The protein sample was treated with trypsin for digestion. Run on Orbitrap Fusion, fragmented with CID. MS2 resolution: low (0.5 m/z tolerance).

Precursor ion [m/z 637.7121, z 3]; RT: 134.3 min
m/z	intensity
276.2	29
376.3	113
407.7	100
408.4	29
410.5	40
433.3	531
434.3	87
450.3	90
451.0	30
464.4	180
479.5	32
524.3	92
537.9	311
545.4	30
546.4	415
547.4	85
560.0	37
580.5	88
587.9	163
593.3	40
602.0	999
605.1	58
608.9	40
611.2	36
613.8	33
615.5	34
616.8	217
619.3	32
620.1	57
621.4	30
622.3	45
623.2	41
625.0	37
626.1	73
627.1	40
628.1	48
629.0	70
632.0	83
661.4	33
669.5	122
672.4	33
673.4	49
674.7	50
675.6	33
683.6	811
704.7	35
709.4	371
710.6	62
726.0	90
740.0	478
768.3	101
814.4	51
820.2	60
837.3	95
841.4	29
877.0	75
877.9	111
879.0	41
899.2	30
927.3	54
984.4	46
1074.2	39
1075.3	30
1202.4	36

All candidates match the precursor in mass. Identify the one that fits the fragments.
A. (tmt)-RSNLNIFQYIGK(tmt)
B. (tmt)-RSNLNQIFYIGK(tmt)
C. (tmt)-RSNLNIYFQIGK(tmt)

It's A: (tmt)-RSNLNIFQYIGK(tmt). Tally of matched b and y ions: 17 for A, 11 for B and 14 for C.

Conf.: very strong, 99%
Annotated peaks:
* 376.3 = y1
* 433.3 = y2
* 546.4 = y3
* 709.4 = y4
* 814.4 = b5
* 407.7 = b5^2
* 464.4 = b6^2
* 537.9 = b7^2
* 602.0 = b8^2
* 683.6 = b9^2
* 740.0 = b10^2
* 768.3 = b11^2
* 672.4 = a4
* 632.0 = prec-H2O^3
* 434.3 = y2 iso1
* 547.4 = y3 iso1
* 710.6 = y4 iso1